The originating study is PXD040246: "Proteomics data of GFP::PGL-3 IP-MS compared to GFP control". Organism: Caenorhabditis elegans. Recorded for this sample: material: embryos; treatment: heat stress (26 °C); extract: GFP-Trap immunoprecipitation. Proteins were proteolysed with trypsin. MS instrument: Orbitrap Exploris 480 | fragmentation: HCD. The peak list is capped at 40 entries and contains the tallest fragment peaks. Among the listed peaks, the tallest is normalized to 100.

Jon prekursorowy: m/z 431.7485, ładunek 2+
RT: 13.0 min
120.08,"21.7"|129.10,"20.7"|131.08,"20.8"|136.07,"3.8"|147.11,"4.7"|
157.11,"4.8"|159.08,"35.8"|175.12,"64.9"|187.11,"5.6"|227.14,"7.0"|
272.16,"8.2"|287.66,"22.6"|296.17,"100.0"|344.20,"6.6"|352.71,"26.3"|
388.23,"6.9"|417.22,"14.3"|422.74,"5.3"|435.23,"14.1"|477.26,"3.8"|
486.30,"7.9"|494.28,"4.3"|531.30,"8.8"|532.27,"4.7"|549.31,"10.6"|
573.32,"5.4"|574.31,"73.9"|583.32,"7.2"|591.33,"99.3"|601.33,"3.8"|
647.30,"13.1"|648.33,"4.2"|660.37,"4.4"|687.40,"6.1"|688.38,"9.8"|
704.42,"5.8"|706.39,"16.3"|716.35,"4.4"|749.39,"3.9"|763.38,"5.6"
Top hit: SAIPYRR
Match confidence: 0.99
Could also be: -
Mods: none; Elemental formula: C38H63N13O10; Monoisotopic mass: 861.4821 Da; Error: +0.4 ppm; Explained intensity: 76%; Neutral mass: 861.482 Da
Peak assignments: 175.12 (y1) | 494.28 (y3) | 591.33 (y4) | 296.17 (y4++) | 704.42 (y5) | 352.71 (y5++) | 388.23 (y6++) | 159.08 (b2) | 272.16 (b3) | 532.27 (b5) | 688.38 (b6) | 157.11 (y1-H2O) | 477.26 (y3-NH3) | 573.32 (y4-H2O) | 574.31 (y4-NH3) | 287.66 (y4-NH3++) | 687.40 (y5-NH3) | 344.20 (y5-NH3++) | 131.08 (a2) | 422.74 (precursor-H2O++) | 417.22 (int PYR) | 136.07 (immonium Y)